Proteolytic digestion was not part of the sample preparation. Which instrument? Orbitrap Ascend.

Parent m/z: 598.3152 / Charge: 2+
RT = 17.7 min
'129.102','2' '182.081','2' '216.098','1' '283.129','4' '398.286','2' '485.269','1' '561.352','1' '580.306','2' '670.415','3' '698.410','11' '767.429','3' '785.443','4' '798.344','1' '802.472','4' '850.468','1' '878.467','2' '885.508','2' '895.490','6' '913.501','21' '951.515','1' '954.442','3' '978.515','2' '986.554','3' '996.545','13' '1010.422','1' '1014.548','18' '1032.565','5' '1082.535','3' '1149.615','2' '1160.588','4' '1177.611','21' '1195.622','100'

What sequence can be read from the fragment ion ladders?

Precursor m/z 598.3152 at 2+ works out to 1194.616 Da neutral mass.

y ladder, read from the C-terminal end, beginning with water plus a proton (19.018):
y1 182.081: +163.063 = Y
y2 283.129: +101.048 = T
y ion 798.344: +515.215 = a gap (residues unknown)
y ion 954.442: +156.098 = R
y ion 1082.535: +128.093 = K
Difference between MH+ and the last y ion: 113.09 = L/I

b series, N-terminal end first, starting from the mass of a proton (1.007):
b ion 398.286: +397.279 = a gap (residues unknown)
b ion 561.352: +163.066 = Y
b ion 698.410: +137.058 = H
b ion 785.443: +87.033 = S
b ion 913.501: +128.058 = Q
b ion 1014.548: +101.047 = T
Gap from the last b ion to MH+ - H2O: 163.06 = Y

Match = LKRYHSQTY, mass (calc.) = 1194.615 Da. Note that the steps do not separate L from I.

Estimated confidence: 0.99
Fragment assignments: 1195.622: precursor, 913.501: b7, 1014.548: b8, 996.545: b8-H2O, 698.410: b5, 895.490: b7-H2O, 283.129: y2, 785.443: b6, 986.554: a8, 954.442: y7, 767.429: b6-H2O, 1082.535: y8, 670.415: a5, 885.508: a7, 182.081: y1, 398.286: b3, 561.352: b4, 798.344: y6